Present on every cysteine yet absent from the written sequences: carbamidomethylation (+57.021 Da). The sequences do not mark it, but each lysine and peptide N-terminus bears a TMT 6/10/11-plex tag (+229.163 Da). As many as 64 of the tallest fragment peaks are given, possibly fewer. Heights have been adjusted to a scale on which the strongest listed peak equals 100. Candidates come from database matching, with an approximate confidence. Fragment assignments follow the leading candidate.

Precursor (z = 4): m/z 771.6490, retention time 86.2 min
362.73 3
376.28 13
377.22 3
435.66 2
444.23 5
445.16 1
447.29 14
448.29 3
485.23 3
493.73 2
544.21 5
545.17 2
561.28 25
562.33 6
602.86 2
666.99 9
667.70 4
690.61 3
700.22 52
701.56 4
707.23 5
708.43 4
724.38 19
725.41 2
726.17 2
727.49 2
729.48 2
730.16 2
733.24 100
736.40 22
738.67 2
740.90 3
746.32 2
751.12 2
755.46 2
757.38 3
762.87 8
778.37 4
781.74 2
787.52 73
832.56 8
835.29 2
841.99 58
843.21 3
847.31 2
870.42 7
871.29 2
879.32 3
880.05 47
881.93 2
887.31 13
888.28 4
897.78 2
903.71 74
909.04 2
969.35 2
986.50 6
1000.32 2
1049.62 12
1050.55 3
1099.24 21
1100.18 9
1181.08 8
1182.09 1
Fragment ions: y4++ = 362.73 | y1+ = 376.28 | y1+ M+1 = 377.22 | y5++ = 444.23 | y2+ = 447.29 | y2+ M+1 = 448.29 | y6++ = 493.73 | y3+ = 561.28 | y3+ M+1 = 562.33 | b15+++ = 666.99 | b16+++ = 700.22 | y4+ = 724.38 | y4+ M+1 = 725.41 | b17+++ = 733.24 | b5+ = 736.40 | b18+++ = 787.52 | b19+++ = 841.99 | b20+++ = 880.05 | y5+ = 887.31 | y5+ M+1 = 888.28 | b21+++ = 903.71 | y6+ = 986.50 | b16++ = 1049.62 | b17++ = 1099.24 | b18++ = 1181.08
Rank 1: VQAAHQWREDFASNEVVYYNAK, probability 0.99
Calculated mass: 3082.5667 Da
Precursor mass error: +0.1 ppm
Explained intensity: 83%
Cleavages seen: 8 of 21
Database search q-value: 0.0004
Source protein: Voltage-dependent calcium channel subunit alpha-2/delta-1 (Cacna2d1, O08532)
Taxon: Mus musculus
Measured neutral mass: 3082.567 Da

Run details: Sample: Mus musculus. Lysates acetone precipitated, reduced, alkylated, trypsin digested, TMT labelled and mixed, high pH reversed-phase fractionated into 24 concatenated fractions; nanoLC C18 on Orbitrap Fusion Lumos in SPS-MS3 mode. For digestion, trypsin was used. Fragmented using CID. Fragment m/z values are accurate only to about 0.5.